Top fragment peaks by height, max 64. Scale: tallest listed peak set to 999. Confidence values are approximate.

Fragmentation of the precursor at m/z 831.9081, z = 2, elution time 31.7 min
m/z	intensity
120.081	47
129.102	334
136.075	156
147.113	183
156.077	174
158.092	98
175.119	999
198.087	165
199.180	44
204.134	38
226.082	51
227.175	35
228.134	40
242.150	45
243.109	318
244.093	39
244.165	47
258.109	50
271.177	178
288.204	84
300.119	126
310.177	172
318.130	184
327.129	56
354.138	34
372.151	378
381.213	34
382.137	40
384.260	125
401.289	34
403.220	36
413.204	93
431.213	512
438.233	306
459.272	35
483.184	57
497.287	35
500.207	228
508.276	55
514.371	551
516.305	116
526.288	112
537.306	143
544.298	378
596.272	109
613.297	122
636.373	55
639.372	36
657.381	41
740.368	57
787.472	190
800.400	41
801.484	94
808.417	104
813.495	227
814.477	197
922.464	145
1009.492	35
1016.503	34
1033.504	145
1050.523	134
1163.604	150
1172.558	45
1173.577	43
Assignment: [+57.0215]-ANEQLQNGDVVGAYK (favoured, 65%)
Matched peaks: 129.102 -> y1-18, 136.075 -> imm Y, 147.113 -> y1, 226.082 -> b2-17, 228.134 -> internal VGA, 243.109 -> b2, 310.177 -> y2, 354.138 -> b3-18, 372.151 -> b3, 381.213 -> y3, 438.233 -> y4, 483.184 -> b4-17, 500.207 -> b4, 537.306 -> y5, 596.272 -> b5-17, 613.297 -> b5, 636.373 -> y6, 808.417 -> y8, 922.464 -> y9, 1033.504 -> y10-17, 1050.523 -> y10, 1163.604 -> y11

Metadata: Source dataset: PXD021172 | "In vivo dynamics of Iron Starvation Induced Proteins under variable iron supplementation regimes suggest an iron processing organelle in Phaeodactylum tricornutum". The origin of the sample is Phaeodactylum tricornutum. Conditions of this sample: material: cells. Digestion of the proteins employed trypsin. Acquired on Q Exactive Plus.